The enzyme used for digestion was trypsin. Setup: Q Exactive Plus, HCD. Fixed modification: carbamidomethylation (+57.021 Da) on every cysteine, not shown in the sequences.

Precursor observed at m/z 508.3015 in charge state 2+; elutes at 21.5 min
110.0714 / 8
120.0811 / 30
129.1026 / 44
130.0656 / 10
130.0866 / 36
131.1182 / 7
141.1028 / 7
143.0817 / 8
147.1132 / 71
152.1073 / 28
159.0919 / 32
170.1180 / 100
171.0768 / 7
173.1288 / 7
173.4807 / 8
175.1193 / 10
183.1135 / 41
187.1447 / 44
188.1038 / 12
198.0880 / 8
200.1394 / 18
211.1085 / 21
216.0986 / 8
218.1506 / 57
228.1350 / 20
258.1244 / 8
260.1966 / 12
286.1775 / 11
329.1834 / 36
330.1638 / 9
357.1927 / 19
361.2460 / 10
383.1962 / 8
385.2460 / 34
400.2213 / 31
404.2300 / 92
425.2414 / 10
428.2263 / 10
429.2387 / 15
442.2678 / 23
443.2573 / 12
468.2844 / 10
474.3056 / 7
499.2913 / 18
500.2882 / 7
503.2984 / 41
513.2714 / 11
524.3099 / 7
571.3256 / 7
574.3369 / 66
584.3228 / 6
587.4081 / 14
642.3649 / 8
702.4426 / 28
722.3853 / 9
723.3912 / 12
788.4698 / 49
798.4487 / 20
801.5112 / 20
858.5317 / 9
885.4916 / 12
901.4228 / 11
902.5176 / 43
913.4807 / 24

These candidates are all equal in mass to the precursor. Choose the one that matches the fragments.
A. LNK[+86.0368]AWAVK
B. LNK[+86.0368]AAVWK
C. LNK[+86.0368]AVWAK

The answer is C, LNK[+86.0368]AVWAK.

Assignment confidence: probable, 90%
Peak labels: y3 = 404.2300 | y1 = 147.1132 | y5 = 574.3369 | y2 = 218.1506 | y6 = 788.4698 | y1-H2O = 129.1026 | y7 = 902.5176 | y4 = 503.2984 | y1-NH3 = 130.0866 | internal NK[+86.0368] = 329.1834 | internal K[+86.0368]AV = 385.2460 | imm(W) = 159.0919 | internal NK[+86.0368]A = 400.2213 | b3 = 442.2678 | b2-NH3 = 211.1085 | b6 = 798.4487 | b2 = 228.1350 | internal AVW = 357.1927 | p-H2O²⁺ = 499.2913 | a2 = 200.1394 | y7-NH3 = 885.4916 | internal K[+86.0368]A = 286.1775 | b3-NH3 = 425.2414 | internal WA = 258.1244 | internal K[+86.0368]AVW = 571.3256